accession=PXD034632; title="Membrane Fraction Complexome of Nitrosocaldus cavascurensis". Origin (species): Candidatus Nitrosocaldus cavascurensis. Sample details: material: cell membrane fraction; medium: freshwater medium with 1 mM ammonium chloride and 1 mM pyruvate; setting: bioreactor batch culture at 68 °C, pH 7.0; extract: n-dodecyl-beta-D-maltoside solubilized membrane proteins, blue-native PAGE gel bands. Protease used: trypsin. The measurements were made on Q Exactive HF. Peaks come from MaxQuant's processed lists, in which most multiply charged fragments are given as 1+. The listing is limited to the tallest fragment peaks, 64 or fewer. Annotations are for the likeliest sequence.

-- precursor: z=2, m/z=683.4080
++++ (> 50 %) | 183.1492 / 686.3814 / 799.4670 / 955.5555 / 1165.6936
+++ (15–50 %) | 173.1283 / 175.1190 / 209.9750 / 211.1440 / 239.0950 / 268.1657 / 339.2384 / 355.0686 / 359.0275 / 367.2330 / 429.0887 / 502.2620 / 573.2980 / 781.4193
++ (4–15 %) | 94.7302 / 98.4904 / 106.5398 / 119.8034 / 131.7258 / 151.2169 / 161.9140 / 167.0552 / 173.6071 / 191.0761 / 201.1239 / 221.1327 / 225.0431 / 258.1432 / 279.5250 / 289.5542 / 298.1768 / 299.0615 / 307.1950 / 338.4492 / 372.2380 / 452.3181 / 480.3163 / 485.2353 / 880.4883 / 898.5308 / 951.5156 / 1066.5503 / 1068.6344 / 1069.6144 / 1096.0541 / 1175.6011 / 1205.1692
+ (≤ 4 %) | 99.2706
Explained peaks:
- 175.1190: y(1)
- 502.2620: y(4)
- 573.2980: y(5)
- 686.3814: y(6)
- 799.4670: y(7)
- 898.5308: y(8)
- 955.5555: y(9)
- 1068.6344: y(10)
- 1165.6936: y(11)
- 201.1239: b(2)
- 298.1768: b(3)
- 485.2353: y(4)-NH3
- 173.1283: a(2)
- 183.1492: int. PI-CO
- 211.1440: int. PI
- 268.1657: int. PIG
- 367.2330: int. VPIG
- 480.3163: int. PIGVI
Peptide: TVPIGVILAPTER - secure
Modified residues: none | Chemical formula: C62H108N16O18 | Precursor error: -1.0 ppm | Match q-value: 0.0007 | Source protein: Putative Surface associated S-layer protein (NCAV_0187, A0A2K5AP30) | Residues: 1120-1132 | Protein's organism: Candidatus Nitrosocaldus | Order not fixed by the main ion series: T1-V2, P10-E12